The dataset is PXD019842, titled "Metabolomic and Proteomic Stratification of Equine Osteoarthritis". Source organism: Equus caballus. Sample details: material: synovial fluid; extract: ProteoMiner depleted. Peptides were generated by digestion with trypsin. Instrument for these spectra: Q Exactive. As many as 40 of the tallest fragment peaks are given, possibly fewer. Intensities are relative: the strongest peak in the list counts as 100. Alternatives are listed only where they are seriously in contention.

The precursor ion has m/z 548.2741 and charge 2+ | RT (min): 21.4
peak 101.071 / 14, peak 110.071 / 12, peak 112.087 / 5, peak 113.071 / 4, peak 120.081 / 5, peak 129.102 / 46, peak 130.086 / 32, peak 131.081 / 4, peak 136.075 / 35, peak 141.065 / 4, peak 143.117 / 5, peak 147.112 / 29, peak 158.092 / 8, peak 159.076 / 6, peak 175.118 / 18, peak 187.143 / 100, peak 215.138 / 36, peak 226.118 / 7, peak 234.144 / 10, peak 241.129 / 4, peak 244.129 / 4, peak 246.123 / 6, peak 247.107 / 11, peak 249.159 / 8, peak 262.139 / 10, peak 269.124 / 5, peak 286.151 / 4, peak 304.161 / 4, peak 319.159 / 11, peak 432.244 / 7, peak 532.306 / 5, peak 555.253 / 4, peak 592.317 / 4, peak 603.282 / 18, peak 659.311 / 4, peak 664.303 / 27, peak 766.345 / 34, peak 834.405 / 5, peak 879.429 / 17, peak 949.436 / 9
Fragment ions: 147.112 y1+ +K, 262.139 y2+ +D, 319.159 y3+ +G, 432.244 y4+ +L, 159.076 b2+ +TG, 664.303 b6+, 834.405 b8+ +LG, 949.436 b9+ +D, 129.102 y1-H2O+, 130.086 y1-NH3+, 244.129 y2-H2O+, 141.065 b2-H2O+, 131.081 a2+, 112.087 immonium R-NH3, 120.081 immonium F
Suggested sequence: TGSRFDLGDK 0.99
Formula: C46H74N14O17 | Error: -1.8 ppm | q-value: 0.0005